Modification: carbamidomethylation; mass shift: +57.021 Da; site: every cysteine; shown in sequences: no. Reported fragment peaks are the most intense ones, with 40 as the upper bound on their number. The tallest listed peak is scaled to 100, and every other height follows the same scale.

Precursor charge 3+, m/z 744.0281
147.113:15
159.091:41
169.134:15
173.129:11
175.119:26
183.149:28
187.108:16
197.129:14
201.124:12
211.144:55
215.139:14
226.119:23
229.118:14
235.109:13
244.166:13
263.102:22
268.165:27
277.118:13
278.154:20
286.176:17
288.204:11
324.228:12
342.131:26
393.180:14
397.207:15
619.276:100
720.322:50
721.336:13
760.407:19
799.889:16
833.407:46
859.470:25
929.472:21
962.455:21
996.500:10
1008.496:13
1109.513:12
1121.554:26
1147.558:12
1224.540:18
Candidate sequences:
1. IKENFQVFDFELTPEDMK | secure, 99%
Modifications: none | Elemental formula: C102H152N22O32S | Theoretical neutral mass: 2229.0664 Da | Precursor error: -1.7 ppm | Bond coverage: 12 of 17 | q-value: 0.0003 | Measured neutral mass: 2229.062 Da | Residues the ladder does not order: I1-F5, P14-E15
Ions assigned:
m/z 147.113: y1
m/z 197.129: internal LT-H2O
m/z 215.139: internal LT
m/z 235.109: internal FD-CO
m/z 263.102: internal FD
m/z 277.118: internal FE
m/z 278.154: y2
m/z 342.131: internal PED
m/z 393.180: y3
m/z 619.276: y5
m/z 720.322: y6
m/z 760.407: b6
m/z 799.889: y13^2
m/z 833.407: y7
m/z 859.470: b7
m/z 962.455: y8
m/z 1109.513: y9
m/z 1121.554: b9
m/z 1224.540: y10

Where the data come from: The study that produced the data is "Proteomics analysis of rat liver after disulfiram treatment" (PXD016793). The analysed material came from Rattus norvegicus. Enzymatic digestion was performed using trypsin. Mass spectrometer: Q Exactive. Fragmentation method: HCD.